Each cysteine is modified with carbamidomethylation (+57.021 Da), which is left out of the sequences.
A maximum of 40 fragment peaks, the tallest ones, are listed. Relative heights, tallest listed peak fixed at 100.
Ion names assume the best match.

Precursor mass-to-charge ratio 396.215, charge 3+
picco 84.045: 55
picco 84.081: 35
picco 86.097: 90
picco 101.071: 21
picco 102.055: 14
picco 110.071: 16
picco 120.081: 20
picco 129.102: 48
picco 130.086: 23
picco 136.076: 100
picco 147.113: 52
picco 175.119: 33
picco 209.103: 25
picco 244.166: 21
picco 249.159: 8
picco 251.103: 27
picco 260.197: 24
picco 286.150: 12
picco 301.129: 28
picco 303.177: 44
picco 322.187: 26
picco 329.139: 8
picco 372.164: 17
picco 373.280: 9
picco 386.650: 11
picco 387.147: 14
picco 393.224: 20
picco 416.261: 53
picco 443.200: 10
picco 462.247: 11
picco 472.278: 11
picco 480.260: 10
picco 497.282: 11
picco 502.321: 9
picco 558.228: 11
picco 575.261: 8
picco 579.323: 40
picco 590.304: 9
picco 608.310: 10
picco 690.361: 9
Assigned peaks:
| m/z | ion |
|---|---|
| 175.119 | y1 |
| 303.177 | y2 |
| 416.261 | y3 |
| 579.323 | y4 |
| 209.103 | b2 |
| 322.187 | b3 |
| 393.224 | b4 |
| 480.260 | b5 |
| 608.310 | b6 |
| 286.150 | y2-NH3 |
| 690.361 | y5-NH3 |
| 462.247 | b5-H2O |
| 590.304 | b6-H2O |
| 84.045 | Q-NH3 immonium |
| 86.097 | L/I immonium |
| 101.071 | Q immonium |
| 110.071 | H immonium |
| 136.076 | Y immonium |
Best match: AHLASQYLQR
Posterior probability: 0.99
Molecular formula: C52H83N17O15; Calculated monoisotopic mass: 1185.6255 Da; Bonds covered: 8 of 9; Taxon: Nasonia vitripennis; Measured neutral mass: 1185.623 Da

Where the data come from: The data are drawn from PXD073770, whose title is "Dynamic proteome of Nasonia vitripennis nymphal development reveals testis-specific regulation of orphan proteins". The specimen is from Nasonia vitripennis. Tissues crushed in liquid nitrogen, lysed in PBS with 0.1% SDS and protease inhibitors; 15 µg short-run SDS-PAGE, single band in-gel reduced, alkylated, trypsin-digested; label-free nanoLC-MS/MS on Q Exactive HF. The protease here was trypsin. The data come from Q Exactive HF.